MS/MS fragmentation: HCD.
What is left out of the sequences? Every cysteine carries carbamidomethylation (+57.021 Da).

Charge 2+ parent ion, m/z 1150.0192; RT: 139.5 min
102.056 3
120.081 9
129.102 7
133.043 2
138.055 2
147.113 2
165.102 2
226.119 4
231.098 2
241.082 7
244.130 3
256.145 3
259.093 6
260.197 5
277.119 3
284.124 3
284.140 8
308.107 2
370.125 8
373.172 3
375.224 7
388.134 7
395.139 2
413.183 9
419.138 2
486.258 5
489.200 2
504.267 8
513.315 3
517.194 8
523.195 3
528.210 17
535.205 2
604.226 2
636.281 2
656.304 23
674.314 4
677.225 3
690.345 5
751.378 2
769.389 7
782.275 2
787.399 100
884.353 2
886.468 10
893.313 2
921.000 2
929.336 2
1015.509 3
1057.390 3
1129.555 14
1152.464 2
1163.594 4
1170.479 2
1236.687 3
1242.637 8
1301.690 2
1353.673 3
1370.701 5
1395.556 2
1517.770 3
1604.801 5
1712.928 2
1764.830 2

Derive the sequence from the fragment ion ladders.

Precursor at m/z 1150.0192 and 2+, hence neutral mass 2298.024 Da.

y ladder, read from the C-terminal end, beginning with water plus a proton (19.018):
y2 260.197: +241.179 = a mass that would fit K + L/I
y3 375.224: +115.027 = D
y4 504.267: +129.043 = E
y5 690.345: +186.078 = W
y6 787.399: +97.054 = P
y7 886.468: +99.069 = V
y8 1015.509: +129.041 = E
y9 1129.555: +114.046 = N
y10 1242.637: +113.082 = L/I
y11 1370.701: +128.064 = Q
y12 1517.770: +147.069 = F
y13 1604.801: +87.031 = S
y14 1764.830: +160.029 = C(+57.02)
Gap between the last y ion and the whole peptide (MH+): 534.20 = residues left unassigned

The b series goes from the N-terminus, and its starting value is a proton (1.007):
b2 259.093: +258.086 = perhaps E + E
b3 388.134: +129.041 = E
b4 535.205: +147.071 = F
b6 782.275: +247.070 = a mass that would fit C(+57.02) + S
b7 929.336: +147.061 = F
b8 1057.390: +128.054 = Q
b9 1170.479: +113.089 = L/I

Together the steps give <gap 258.086>EFCSFQLNEVPWED<gap 241.179>, with each open stretch written as its mass. L stands for leucine or isoleucine, which have the same mass.

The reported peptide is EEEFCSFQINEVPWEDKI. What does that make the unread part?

258.086 = EE (calculated 258.085)
241.179 = KI (calculated 241.179)
Total: 2298.015 Da calculated, 2298.024 Da from the precursor.

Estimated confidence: 99%
Labelled peaks: 260.197 y2 +KI | 375.224 y3 +D | 504.267 y4 +E | 690.345 y5 +W | 787.399 y6 +P | 886.468 y7 +V | 1015.509 y8 +E | 1129.555 y9 +N | 1242.637 y10 +I | 1370.701 y11 +Q | 1517.770 y12 +F | 1604.801 y13 +S | 1764.830 y14 +C | 259.093 b2 +EE | 388.134 b3 +E | 535.205 b4 +F | 782.275 b6 +CS | 929.336 b7 +F | 1057.390 b8 +Q | 1170.479 b9 +I | 486.258 y4-H2O | 769.389 y6-H2O | 1353.673 y11-NH3 | 241.082 b2-H2O | 370.125 b3-H2O | 517.194 b4-H2O | 677.225 b5-H2O | 1152.464 b9-H2O | 1395.556 b11-H2O | 102.056 a1 | 231.098 a2 | 244.130 int(DK) | 256.145 int(PW-CO) | 277.119 int(EF) | 284.140 int(PW) | 308.107 int(FC) | 373.172 int(EDK) | 395.139 int(FCS) | 413.183 int(PWE) | 523.195 int(CSFQ) | 528.210 int(PWED) | 656.304 int(PWEDK) | 120.081 imm(F) | 133.043 imm(C(cam))